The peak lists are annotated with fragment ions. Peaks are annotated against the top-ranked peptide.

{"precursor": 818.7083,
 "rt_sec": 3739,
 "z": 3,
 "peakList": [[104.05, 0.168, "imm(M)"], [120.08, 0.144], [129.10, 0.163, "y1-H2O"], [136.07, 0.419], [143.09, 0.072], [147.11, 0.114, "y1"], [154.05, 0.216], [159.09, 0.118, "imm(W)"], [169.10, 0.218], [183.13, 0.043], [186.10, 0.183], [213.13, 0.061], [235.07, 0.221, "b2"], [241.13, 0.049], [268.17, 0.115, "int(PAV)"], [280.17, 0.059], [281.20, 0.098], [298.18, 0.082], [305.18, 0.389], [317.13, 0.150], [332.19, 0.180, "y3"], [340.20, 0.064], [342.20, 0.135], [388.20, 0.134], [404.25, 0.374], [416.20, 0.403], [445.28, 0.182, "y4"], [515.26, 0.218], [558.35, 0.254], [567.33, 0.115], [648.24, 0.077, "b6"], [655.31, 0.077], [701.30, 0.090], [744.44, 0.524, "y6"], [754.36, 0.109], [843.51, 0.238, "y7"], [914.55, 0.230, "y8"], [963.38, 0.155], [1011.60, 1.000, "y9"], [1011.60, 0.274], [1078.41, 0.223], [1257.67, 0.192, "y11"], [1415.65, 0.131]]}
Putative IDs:
  SM(+15.99)PSDNSGGYNADMPAVWLLNAK - 85%
Modified residues: oxidation on M2; Calculated mass: 2453.0991 Da; Bonds covered: 10 of 22

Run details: The proteins underwent trypsin digestion.